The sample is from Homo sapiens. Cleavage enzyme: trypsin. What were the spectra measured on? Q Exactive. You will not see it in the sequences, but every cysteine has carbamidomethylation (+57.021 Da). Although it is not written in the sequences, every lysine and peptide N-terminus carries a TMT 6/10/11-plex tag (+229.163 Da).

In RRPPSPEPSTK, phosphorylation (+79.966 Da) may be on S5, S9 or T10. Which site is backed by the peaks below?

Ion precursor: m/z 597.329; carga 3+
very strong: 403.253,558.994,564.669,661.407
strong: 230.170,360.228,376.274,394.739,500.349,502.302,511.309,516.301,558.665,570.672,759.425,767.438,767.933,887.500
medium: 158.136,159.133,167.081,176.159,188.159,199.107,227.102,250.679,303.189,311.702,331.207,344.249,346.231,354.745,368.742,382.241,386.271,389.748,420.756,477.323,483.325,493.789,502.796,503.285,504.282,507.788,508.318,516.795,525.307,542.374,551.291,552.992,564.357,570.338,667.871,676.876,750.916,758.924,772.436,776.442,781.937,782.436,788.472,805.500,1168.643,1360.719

Checked against y3 at 564.357, y4 at 661.407 and y6 at 887.500: S5 fits, no fit for S9. The fragment evidence, y2 at 477.323, y4 at 661.407 and y6 at 887.500, agrees with S5 but not with T10. site: S5 | peptide: RRPPS[Phospho]PEPSTK.

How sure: 0.99
Peaks accounted for:
int. PE-CO 199.107
int. PE 227.102
whole tag 230.170
b3-NH3++ 311.702
y4++ 331.207
b4-NH3++ 360.228
b4++ 368.742
y1 376.274
b1 386.271
b5-H3PO4++ 403.253
y2 477.323
b7-H3PO4++ 516.301
b2 542.374
y3 564.357
precursor-H3PO4+++ 564.669
y4 661.407
y5-H2O 772.436
b5-H3PO4 805.500
y6 887.500